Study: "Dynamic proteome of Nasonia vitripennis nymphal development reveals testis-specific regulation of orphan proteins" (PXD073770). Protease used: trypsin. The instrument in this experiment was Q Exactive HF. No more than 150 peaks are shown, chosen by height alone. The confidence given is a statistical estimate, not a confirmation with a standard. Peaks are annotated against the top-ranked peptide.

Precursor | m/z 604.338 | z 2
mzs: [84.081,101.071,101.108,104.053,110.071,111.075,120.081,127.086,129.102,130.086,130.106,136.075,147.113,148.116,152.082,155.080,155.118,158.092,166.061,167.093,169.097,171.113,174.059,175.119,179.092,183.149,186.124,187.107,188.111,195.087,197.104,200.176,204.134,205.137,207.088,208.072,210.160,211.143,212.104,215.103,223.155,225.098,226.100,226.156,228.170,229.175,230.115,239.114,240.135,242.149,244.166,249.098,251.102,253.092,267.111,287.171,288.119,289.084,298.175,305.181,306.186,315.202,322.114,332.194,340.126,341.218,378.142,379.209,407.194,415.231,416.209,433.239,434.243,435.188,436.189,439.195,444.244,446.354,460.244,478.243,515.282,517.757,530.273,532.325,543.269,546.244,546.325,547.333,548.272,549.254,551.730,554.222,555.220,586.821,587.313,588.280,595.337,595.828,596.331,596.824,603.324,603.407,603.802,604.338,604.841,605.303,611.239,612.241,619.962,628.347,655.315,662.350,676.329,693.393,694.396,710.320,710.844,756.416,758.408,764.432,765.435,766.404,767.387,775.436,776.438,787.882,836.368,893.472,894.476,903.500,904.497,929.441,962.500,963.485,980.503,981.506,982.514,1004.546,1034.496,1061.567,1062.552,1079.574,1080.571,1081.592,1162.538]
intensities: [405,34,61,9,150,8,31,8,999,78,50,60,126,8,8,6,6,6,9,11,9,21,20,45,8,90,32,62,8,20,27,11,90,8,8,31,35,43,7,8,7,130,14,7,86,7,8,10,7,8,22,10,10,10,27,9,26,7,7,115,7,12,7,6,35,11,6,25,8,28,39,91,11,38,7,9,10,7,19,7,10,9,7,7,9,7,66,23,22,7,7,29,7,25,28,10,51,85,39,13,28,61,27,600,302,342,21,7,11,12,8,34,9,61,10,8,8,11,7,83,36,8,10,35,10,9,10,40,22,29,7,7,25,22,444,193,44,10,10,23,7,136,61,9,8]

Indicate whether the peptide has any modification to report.
None to report.

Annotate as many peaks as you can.
84.081 imm(K-NH3), 101.071 imm(Q), 101.108 a1+, 120.081 imm(F), 129.102 y1-H2O+, 130.086 y1-NH3+, 130.106 y1-H2O+ 13C, 147.113 y1+, 148.116 y1+ 13C, 186.124 y2-H2O+, 187.107 y2-NH3+, 188.111 y2-NH3+ 13C, 200.176 a2+, 204.134 y2+, 205.137 y2+ 13C, 210.160 b2-H2O+, 211.143 b2-NH3+, 212.104 int. QT-H2O, 228.170 b2+, 229.175 b2+ 13C, 230.115 int. QT, 242.149 int. IQ, 287.171 y3-H2O+, 288.119 int. SEA, 298.175 b3-NH3+, 305.181 y3+, 306.186 y3+ 13C, 315.202 b3+, 332.194 int. AFI, 415.231 y4-H2O+, 416.209 y4-NH3+, 433.239 y4+, 434.243 y4+ 13C, 435.188 int. SEAF, 436.189 int. SEAF 13C, 444.244 b4+, 515.282 b5+, 546.325 y5+, 547.333 y5+ 13C, 595.337 prec-H2O++, 595.828 prec-NH3++, 596.331 prec-NH3++ 13C, 604.338 prec++, 604.841 prec++ 13C, 662.350 b6+, 693.393 y6+, 694.396 y6+ 13C, 758.408 b7-NH3+, 764.432 y7+, 765.435 y7+ 13C, 775.436 b7+, 776.438 b7+ 13C, 893.472 y8+, 894.476 y8+ 13C, 903.500 b8+, 904.497 b8+ 13C, 962.500 y9-H2O+, 963.485 y9-NH3+, 980.503 y9+, 981.506 y9+ 13C, 982.514 y9+ 13C2, 1004.546 b9+, 1061.567 b10+, 1062.552 y10-NH3+, 1079.574 y10+, 1080.571 y10+ 13C

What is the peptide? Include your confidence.
* KVSEAFIQTGK - 99%

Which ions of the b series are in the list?
b2, b3, b4, b5, b6, b7, b8, b9 and b10.

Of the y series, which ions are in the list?
y1, y2, y3, y4, y5, y6, y7, y8, y9 and y10.

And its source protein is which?
Glycerol-3-phosphate dehydrogenase [NAD(+)] (A0A7M7H7T6), residues 273 to 283.

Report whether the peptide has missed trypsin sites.
Missed cleavages: 1; C-terminal to K1.